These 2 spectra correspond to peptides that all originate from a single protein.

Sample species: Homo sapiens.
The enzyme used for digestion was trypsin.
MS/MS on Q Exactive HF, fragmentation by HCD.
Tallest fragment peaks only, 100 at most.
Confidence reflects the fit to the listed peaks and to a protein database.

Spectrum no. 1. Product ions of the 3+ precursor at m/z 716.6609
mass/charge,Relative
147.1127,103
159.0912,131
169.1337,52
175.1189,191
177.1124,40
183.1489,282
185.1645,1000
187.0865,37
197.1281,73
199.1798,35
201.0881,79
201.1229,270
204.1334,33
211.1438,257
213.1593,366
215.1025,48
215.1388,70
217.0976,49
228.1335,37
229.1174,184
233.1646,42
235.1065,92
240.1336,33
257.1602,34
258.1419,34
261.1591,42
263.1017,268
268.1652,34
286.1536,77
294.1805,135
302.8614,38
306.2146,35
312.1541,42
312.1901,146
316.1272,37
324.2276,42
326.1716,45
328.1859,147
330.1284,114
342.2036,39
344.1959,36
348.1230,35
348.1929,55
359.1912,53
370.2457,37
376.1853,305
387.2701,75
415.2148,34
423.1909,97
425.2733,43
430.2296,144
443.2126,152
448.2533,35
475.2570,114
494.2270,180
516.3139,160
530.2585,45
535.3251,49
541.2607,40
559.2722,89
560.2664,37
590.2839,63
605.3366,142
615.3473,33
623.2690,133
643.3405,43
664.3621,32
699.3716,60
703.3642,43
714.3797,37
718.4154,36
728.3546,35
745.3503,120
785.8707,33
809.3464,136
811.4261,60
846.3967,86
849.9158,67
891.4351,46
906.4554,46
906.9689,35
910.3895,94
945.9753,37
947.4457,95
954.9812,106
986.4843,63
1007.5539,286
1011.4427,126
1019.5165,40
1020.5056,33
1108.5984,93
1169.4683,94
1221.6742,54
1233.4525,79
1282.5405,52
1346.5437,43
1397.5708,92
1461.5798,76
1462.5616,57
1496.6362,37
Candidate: VIFDIVDLC[+119.0041]TTWEAM[+15.9949]EK
Confidence: 90%
Competing matches: -
Ions assigned: {"147.11": "y1", "159.09": "immonium W", "185.16": "a2", "213.16": "b2", "258.14": "y2-18", "328.19": "int. DIV", "348.12": "int. EAM[+15.9949]", "359.19": "y3-64", "376.19": "int. IFD", "423.19": "y3", "430.23": "y4-64", "443.21": "int. DIVD", "475.26": "b4", "494.23": "y4", "559.27": "y5-64", "623.27": "y5", "745.35": "y6-64", "809.35": "y6", "846.40": "y7-64", "910.39": "y7", "947.45": "y8-64", "1011.44": "y8", "1233.45": "y9", "1282.54": "y10-64", "1346.54": "y10", "1397.57": "y11-64", "1461.58": "y11", "1496.64": "y12-64"}

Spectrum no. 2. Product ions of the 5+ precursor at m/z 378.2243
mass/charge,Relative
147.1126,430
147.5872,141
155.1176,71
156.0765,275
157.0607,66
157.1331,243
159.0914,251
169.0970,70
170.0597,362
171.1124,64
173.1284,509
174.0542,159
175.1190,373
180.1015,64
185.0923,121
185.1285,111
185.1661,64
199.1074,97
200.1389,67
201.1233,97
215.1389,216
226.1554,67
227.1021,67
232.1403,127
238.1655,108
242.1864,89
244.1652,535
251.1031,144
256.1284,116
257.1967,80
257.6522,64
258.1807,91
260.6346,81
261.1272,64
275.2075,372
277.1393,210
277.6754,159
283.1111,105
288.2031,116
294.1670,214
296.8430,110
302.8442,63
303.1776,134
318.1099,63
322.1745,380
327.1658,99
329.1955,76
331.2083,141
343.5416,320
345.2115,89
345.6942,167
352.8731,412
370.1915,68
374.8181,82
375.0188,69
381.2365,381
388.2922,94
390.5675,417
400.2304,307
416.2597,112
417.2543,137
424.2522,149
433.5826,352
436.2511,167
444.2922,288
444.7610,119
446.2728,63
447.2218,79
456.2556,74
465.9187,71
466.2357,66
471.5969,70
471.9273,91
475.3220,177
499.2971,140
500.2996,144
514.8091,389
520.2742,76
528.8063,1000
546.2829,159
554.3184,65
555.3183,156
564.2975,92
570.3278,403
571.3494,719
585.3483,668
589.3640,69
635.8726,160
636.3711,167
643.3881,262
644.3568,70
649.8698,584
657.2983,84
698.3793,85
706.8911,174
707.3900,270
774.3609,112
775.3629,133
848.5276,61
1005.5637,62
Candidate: HRPELVRPALENSLKK
Confidence: 99%
Competing matches: -
Ions assigned: {"147.11": "y1", "147.59": "b2(2+)", "238.17": "y4(2+)", "257.20": "y2-18", "258.18": "y2-17", "260.63": "b4(2+)", "275.21": "y2", "277.14": "b2-17", "294.17": "b2", "296.84": "b7(3+)", "329.20": "b8(3+)", "352.87": "b9(3+)", "374.82": "precursor-17(5+)", "375.02": "precursor-17(5+) 13C", "388.29": "y3", "390.57": "b10(3+)", "433.58": "b11(3+)", "436.25": "b7-17(2+)", "444.76": "b7(2+)", "471.60": "b12(3+)", "471.93": "b12(3+) 13C", "475.32": "y4", "500.30": "y9(2+)", "528.81": "b9(2+)", "585.35": "b10(2+)", "589.36": "y5", "649.87": "b11(2+)", "698.38": "b12-17(2+)", "706.89": "b12(2+)", "707.39": "b12(2+) 13C"}

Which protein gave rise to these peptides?
Aldo-keto reductase family 1 member C3 (AKR1C3, P42330).

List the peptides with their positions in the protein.
HRPELVRPALENSLKK (90-105), VIFDIVDLCTTWEAMEK (137-153).

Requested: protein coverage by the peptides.
The protein has 323 residues and they cover 33 of them (10%).